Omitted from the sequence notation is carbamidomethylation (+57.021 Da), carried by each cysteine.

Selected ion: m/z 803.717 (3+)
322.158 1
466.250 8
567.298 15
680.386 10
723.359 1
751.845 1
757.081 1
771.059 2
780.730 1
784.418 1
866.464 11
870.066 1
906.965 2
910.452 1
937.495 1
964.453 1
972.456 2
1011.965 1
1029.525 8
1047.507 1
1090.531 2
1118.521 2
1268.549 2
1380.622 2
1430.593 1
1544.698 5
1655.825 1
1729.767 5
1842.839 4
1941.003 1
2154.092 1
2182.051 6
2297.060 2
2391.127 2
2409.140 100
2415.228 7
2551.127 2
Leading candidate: IDSFQYHNDFIYWLTPHGR (confidence 90%)
Matched intensity: 77%
From protein: Cytochrome P450 4B1 (Cyp4b1, Q64462)
Residues: 226-244
Organism: Mus musculus
Fragment matches: 466.250 = y4, 567.298 = y5, 680.386 = y6, 866.464 = y7, 972.456 = b15^2, 1011.965 = b16-H2O^2, 1029.525 = y8, 1047.507 = y16^2, 1380.622 = b11, 1655.825 = y13, 1729.767 = b13, 1842.839 = b14, 2409.140 = precursor

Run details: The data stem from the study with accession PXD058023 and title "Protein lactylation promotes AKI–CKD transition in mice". Species of origin: Mus musculus. Sample details: material: kidney. The digestion used trypsin. Instrument | timsTOF Pro. Multiply charged fragments may be listed at their singly charged m/z, since the data were charge-deconvoluted.